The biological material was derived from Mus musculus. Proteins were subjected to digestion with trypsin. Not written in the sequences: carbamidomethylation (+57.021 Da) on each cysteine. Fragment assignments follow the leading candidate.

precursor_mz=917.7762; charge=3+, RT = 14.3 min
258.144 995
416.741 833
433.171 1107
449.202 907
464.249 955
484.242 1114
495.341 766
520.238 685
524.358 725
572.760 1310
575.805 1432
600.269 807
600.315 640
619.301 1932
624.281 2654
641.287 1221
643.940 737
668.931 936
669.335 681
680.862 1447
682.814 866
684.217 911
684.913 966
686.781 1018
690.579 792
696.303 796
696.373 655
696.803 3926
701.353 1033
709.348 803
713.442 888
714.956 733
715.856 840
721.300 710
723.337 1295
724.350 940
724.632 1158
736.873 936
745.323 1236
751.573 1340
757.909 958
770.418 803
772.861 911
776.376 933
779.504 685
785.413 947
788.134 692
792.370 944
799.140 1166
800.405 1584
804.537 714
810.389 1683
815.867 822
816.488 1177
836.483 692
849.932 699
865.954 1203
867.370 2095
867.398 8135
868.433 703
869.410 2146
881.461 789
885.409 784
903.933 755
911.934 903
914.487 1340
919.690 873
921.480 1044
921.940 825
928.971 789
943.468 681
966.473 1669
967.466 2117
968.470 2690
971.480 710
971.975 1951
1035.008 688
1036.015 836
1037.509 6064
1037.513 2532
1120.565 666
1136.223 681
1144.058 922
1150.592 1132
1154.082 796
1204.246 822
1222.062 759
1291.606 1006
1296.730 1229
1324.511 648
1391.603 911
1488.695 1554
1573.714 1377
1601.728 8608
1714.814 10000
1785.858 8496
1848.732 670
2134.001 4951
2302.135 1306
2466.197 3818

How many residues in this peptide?
Peptide length = 25 residues.

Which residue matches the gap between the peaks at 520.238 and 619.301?
Here the gap is 99.063, a match for valine (V) with its residue mass of 99.068.

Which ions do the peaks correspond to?
y4: 464.249
y5 +C: 624.281
y7 +SV: 810.389
y8 +G: 867.398
y9 +V: 966.473
y10 +A: 1037.513
y11 +I: 1150.592
y11(2+): 575.805
y13(2+) +PL: 680.862
y22: 2466.197
b4: 449.202
b5 +A: 520.238
b6 +V: 619.301
b12: 1391.603
b12(2+): 696.303
b14 +PL: 1601.728
b15 +I: 1714.814
b16 +A: 1785.858
b18(2+) +VG: 971.480
y7-H2O: 792.370
y13-CH4SO: 1296.730
y16-H2O(2+): 865.954
a3: 258.144

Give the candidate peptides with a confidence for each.
DAVYAVSCHPYQPLIAVGSVCGM[+15.9949]IK (0.99)